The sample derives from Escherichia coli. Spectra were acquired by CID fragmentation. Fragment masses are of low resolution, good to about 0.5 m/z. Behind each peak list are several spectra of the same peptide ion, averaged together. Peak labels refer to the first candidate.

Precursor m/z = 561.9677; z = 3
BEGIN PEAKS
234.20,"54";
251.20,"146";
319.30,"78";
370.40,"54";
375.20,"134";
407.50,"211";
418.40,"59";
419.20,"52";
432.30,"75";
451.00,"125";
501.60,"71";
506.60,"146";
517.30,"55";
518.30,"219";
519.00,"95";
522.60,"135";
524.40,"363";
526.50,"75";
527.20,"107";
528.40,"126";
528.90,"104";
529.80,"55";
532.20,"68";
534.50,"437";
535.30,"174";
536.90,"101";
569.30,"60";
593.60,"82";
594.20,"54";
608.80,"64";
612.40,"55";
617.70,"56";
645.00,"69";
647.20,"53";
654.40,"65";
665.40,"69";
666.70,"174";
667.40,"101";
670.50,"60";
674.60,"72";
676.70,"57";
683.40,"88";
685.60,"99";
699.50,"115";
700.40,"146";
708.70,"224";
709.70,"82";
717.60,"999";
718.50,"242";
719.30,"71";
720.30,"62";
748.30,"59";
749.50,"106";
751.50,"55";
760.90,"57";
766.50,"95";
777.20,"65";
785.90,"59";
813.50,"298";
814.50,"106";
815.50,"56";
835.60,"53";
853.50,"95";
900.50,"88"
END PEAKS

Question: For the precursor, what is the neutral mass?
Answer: By the relation M = (m/z − 1.00728) × 3, M is 1682.881 Da.

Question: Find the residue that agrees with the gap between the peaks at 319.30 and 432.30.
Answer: The gap is 113.00, which matches leucine or isoleucine (L/I), residue mass 113.08.

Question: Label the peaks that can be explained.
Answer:
- b2, 251.20
- y3, 319.30
- y7++, 407.50
- y4, 432.30
- y8++, 451.00
- y14+++, 524.40
- y10++, 536.90
- y5, 569.30
- y11++, 593.60
- b5, 612.40
- b6-H2O, 665.40
- b6 or b12++, 683.40
- y13++, 717.60
- y14++, 785.90
- y7, 813.50
- y7 isotope, 814.50
- b8-H2O, 853.50
- y8, 900.50

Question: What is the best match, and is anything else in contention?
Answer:
- IHTFIATSPM(+15.99)HIATK (near certain)

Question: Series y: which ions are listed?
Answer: y3, y4, y5, y7, y8, y10, y11, y13 and y14.

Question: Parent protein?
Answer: 2-isopropylmalate synthase (leuA, P09151), residues 96 to 110.